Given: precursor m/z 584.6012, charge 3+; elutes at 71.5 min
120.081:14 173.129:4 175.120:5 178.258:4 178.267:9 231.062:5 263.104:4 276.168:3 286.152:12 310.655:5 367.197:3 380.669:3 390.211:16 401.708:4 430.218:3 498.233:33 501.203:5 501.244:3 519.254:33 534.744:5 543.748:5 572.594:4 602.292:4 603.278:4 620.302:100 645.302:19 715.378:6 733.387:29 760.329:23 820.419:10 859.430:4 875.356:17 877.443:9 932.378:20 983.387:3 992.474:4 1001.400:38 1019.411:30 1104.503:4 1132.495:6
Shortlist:
1. REPDFDDGSLTENTR, probability 0.99
Modified residues: none; Calculated monoisotopic mass: 1750.7758 Da; Explained intensity: 93%; Neutral mass: 1750.782 Da; Residues the ladder does not order: R1-E2, P3-D4
Interpreted peaks: y5 = 620.302; b9-H2O = 1001.400; b4 = 498.233; y4 = 519.254; b9 = 1019.411; y6 = 733.387; b6 = 760.329; b8 = 932.378; b5 = 645.302; b7 = 875.356; y3 = 390.211; immonium F = 120.081; b2 = 286.152; y7 = 820.419; y8 = 877.443; b10 = 1132.495; y6-H2O = 715.378; b9-H2O(2+) = 501.203; y1 = 175.120; y5(2+) = 310.655; int DD = 231.062; y7-H2O(2+) = 401.708; y5-NH3 = 603.278; y8-H2O = 859.430; int DF = 263.104; y9 = 992.474; y5-H2O = 602.292; a10 = 1104.503; y6(2+) = 367.197; b6(2+) = 380.669; y2 = 276.168; y4-H2O = 501.244; y8-H2O(2+) = 430.218

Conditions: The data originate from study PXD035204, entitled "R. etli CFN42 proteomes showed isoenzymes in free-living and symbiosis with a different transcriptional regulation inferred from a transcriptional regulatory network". Species sampled: Rhizobium etli CFN 42. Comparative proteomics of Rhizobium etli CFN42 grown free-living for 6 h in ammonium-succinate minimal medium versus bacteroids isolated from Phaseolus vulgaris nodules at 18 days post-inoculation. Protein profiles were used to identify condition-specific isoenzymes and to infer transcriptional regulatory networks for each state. The sample: strain: CFN42; material: bacteroids from root nodules; setting: symbiosis with Phaseolus vulgaris; time: 18 days post-inoculation. The sample was digested using trypsin. These are HCD spectra acquired on LTQ.